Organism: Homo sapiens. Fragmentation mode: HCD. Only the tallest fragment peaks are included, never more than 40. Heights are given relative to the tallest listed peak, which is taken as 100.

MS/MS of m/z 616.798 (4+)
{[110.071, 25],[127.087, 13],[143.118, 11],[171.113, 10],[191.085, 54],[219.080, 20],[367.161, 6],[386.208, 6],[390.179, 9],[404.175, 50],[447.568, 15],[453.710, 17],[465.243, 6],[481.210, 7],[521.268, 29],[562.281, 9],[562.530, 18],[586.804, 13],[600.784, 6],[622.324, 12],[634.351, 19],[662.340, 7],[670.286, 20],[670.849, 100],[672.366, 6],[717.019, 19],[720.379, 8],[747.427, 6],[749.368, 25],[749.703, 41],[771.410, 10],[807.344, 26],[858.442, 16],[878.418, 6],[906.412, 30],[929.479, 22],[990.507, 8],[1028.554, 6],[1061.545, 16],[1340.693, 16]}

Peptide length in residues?
25 residues in total.

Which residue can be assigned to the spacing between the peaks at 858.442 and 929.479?
Subtraction gives 71.037, which matches the residue mass of alanine (A) (71.037).

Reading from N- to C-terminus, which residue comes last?
R, arginine.

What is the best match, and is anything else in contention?
M(+15.99)APPGDTAMHVPAGSVASHLGTTSR (good, 90%); MAPPGDTAM(+15.99)HVPAGSVASHLGTTSR (speculative, 10%)

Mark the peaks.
[(521.27, "y5"), (634.35, "y6"), (771.41, "y7"), (386.21, "y7²⁺"), (858.44, "y8"), (929.48, "y9"), (465.24, "y9²⁺"), (1028.55, "y10"), (586.80, "y12²⁺"), (622.32, "y13²⁺"), (1340.69, "y14"), (670.85, "y14²⁺"), (447.57, "y14³⁺"), (720.38, "y15²⁺"), (717.02, "y22³⁺"), (749.37, "y23³⁺"), (562.28, "y23⁴⁺"), (219.08, "b2"), (662.34, "y14-NH3²⁺"), (191.09, "a2"), (143.12, "VA-CO internal"), (171.11, "VA internal"), (367.16, "PPGD internal"), (110.07, "imm(H)"), (562.53, "y23⁴⁺ iso1"), (749.70, "y23³⁺ iso1")]